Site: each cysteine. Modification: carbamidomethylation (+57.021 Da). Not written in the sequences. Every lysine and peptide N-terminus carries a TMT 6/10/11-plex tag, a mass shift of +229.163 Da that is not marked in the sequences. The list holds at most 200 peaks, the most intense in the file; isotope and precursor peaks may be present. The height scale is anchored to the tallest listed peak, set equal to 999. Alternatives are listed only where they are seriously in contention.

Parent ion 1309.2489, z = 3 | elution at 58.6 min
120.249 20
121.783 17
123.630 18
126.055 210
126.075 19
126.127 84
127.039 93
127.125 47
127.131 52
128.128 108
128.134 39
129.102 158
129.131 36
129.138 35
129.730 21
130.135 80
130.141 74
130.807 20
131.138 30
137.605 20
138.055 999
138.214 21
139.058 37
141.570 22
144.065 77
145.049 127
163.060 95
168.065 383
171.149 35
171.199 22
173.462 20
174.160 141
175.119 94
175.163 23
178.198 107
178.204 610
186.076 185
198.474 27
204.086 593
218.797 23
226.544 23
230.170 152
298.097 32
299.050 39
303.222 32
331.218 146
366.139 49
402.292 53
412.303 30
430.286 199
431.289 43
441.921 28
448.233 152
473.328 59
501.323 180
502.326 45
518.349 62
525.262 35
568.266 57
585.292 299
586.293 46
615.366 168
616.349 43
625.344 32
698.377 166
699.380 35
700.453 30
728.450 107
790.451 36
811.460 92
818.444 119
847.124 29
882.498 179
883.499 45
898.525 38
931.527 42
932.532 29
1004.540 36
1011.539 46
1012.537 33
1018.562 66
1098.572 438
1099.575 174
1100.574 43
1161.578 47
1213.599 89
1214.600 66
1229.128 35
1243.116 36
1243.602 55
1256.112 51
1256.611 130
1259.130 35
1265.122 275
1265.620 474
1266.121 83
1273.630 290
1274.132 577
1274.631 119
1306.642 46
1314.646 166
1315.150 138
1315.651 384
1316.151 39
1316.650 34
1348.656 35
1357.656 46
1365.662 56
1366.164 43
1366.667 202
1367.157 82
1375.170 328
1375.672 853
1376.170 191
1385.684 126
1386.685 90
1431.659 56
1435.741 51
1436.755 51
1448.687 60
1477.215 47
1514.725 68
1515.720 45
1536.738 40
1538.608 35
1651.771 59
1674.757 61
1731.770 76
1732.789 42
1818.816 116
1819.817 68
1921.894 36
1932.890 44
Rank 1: TVAN(HexNAc2Hex6)LSGCEATDSEALIHCLR at M+1
Estimated confidence: 90%
Molecular formula: C154[13C]4H263N32[15N]O77S2 | Calculated monoisotopic mass: 3923.7225 Da | Share of listed intensity explained: 67% | Bond coverage: 19 of 20 | Taxon: Mus musculus | Neutral mass: 3924.725 Da (M+1 peak) | Order not shown by the fragments: C19-L20
Assigned peaks: [(138.06, "ox HexNAc fragment"), (1375.67, "Y1(2+) isotope"), (204.09, "ox HexNAc"), (1274.13, "Y0(2+) isotope"), (1098.57, "y9"), (1315.65, "b11-18"), (168.07, "ox HexNAc-2H2O"), (1375.17, "Y1(2+)"), (585.29, "y4"), (1273.63, "Y0(2+)"), (430.29, "b2"), (1376.17, "Y1(2+) 2nd isotope"), (186.08, "ox HexNAc-H2O"), (501.32, "b3"), (882.50, "y7"), (1099.58, "y9 isotope"), (615.37, "b4"), (698.38, "y5"), (1314.65, "y11"), (230.17, "tag ion"), (448.23, "y3"), (331.22, "b1"), (1385.68, "y12"), (1274.63, "Y0(2+) 2nd isotope"), (1818.82, "y16"), (128.13, "tag reporter"), (728.45, "b5"), (175.12, "y1"), (811.46, "y6"), (1386.69, "y12 isotope"), (1213.60, "y10"), (126.13, "tag reporter"), (130.14, "tag reporter"), (144.07, "ox HexNAc fragment"), (1731.77, "y15"), (130.14, "tag reporter"), (1819.82, "y16 isotope"), (1514.73, "y13"), (1214.60, "y10 isotope"), (1674.76, "y14"), (1448.69, "b12"), (473.33, "a3"), (568.27, "y4-17"), (1431.66, "b12-17"), (402.29, "a2"), (127.13, "tag reporter"), (366.14, "ox HexHexNAc"), (1161.58, "b9"), (127.13, "tag reporter"), (586.29, "y4 isotope"), (1011.54, "y8"), (883.50, "y7 isotope"), (502.33, "b3 isotope"), (1515.72, "y13 isotope"), (431.29, "b2 isotope"), (1100.57, "y9 2nd isotope"), (128.13, "tag reporter"), (139.06, "ox HexNAc fragment isotope"), (129.13, "tag reporter"), (699.38, "y5 isotope"), (129.14, "tag reporter"), (1316.65, "b11-18 isotope"), (1012.54, "y8 isotope"), (303.22, "a1"), (298.10, "HC internal"), (131.14, "tag reporter"), (700.45, "a5")]

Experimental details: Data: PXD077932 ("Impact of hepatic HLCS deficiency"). Sample source (organism): Mus musculus. Conditions of this sample: run type: fraction series; material: liver; genotype: Hlcs floxed; time: 24 h fasted; tmt mix: eGFP-injected control and iCre-injected Hlcs liver knockout; fraction: 16. Enzyme: trypsin. The instrument was Orbitrap Fusion Lumos, and the fragmentation method was HCD.